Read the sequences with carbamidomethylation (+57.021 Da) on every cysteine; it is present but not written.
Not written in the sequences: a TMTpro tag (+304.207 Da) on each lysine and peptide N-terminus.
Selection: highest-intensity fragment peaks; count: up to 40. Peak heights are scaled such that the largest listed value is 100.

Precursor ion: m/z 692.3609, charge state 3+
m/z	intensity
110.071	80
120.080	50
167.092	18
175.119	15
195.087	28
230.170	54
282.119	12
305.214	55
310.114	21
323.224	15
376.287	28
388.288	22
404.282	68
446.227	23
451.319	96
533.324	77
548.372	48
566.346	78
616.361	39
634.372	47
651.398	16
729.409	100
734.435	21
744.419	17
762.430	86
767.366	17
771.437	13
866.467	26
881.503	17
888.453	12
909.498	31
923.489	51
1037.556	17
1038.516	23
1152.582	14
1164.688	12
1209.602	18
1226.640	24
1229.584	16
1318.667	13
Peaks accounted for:
451.319 → y1 +K
566.346 → y2 +D
729.409 → y3 +Y
866.467 → y4 +H
923.489 → y5 +G
1038.516 → y6 +N[+0.9840]
404.282 → b1 +V
533.324 → b2 +E
634.372 → b3 +T
762.430 → b4 +Q
909.498 → b5 +F
1037.556 → b6 +Q
1152.582 → b7 +N[+0.9840]
1209.602 → b8 +G
616.361 → b3-H2O
744.419 → b4-H2O
376.287 → a1
734.435 → a4
881.503 → a5
167.092 → int. GH-CO
195.087 → int. GH
310.114 → int. N[+0.9840]GH
110.071 → H immonium
120.080 → F immonium
305.214 → intact tag
Peptide call: VETQFQN[+0.9840]GHYDK [confident, 99%]
Mods: deamidation on N7
Molecular formula: C80[13C]14H141N19[15N]4O29
Theoretical neutral mass: 2074.0617 Da
Mass error: -0.4 ppm
Protein: Acetyl-CoA carboxylase 1 (Acaca, Q5SWU9)
Residues: 996-1007
Observed mass: 2074.061 Da
Order taken from the database: none

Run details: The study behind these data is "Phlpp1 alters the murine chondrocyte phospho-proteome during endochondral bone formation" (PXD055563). The analysed material came from Mus musculus. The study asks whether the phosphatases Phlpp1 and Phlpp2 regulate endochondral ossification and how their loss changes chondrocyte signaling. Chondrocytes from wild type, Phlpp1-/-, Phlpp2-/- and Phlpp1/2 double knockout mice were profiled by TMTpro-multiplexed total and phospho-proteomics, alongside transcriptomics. The sample: material: chondrocytes; extract: total protein (unenriched); fraction: 09. The peptides come from proteins digested with trypsin. Instrument: Orbitrap Fusion Lumos.